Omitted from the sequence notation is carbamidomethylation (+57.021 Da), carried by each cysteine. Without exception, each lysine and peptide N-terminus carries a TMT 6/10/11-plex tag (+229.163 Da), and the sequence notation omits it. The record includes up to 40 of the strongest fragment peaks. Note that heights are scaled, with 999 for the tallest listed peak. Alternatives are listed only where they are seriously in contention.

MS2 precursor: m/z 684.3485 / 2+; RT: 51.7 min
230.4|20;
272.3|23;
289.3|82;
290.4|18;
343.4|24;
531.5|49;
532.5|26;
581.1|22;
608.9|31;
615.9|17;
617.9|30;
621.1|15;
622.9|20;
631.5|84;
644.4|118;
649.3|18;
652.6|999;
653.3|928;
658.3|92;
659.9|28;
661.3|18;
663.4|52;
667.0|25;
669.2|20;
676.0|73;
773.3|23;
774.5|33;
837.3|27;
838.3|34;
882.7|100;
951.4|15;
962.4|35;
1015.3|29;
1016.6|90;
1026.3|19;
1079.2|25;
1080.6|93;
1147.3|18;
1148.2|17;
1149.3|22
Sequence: LMM[Oxidation]SELENR (confidence 55%); LM[Oxidation]MSELENR (confidence 35%)
Source protein: Adenylate kinase 4, mitochondrial (AK4, P27144)
Explained peaks for the leading candidate:
y2-NH3	272.3
y2	289.3
b1	343.4
y4	531.5
b5	837.3

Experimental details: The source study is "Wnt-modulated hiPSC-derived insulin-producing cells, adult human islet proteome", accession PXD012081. The sample comes from Homo sapiens. Sample details: run type: fraction series; material: hiPSC-derived pancreatic endocrine cells and adult pancreatic islets (mixed in TMT pool); extract: basic pH reversed-phase peptide fraction. The digestion used trypsin. The instrument in this experiment was Orbitrap Fusion; ions were fragmented by CID. Fragment tolerance: 0.5 m/z.